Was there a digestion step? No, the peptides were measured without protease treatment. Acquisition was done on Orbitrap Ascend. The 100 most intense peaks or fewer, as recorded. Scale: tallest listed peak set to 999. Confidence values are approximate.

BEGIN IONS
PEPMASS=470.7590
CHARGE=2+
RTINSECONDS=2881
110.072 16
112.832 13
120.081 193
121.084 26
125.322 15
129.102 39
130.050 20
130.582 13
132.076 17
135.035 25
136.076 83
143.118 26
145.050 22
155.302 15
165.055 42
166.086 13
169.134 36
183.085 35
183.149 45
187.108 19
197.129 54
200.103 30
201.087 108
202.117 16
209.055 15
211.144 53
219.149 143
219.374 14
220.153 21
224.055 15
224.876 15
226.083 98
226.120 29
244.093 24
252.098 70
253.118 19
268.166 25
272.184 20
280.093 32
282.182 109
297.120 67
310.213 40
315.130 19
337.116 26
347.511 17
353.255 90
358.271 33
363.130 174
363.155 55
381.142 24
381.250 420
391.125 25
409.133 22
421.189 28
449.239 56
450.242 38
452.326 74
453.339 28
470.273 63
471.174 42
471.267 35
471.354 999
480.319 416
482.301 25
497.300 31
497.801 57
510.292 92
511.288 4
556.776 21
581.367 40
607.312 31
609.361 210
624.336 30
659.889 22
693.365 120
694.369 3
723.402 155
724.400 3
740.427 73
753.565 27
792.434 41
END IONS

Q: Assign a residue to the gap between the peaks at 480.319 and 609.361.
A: That is a gap of 129.042, so it matches glutamate (E) (residue mass 129.043).

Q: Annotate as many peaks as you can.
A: 197.129 (b2), 310.213 (b3), 381.250 (b4), 480.319 (b5), 609.361 (b6), 723.402 (b7), 200.103 (y2-H2O), 201.087 (y2-NH3), 315.130 (y3-NH3), 169.134 (a2), 353.255 (a4), 452.326 (a5), 581.367 (a6), 282.182 (internal PLA), 510.292 (internal PLAVE), 624.336 (internal PLAVEN), 724.400 (b7 isotope)

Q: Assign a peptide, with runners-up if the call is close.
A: VPLAVENQA
Probability correct: 99%

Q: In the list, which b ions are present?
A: b2, b3, b4, b5, b6 and b7.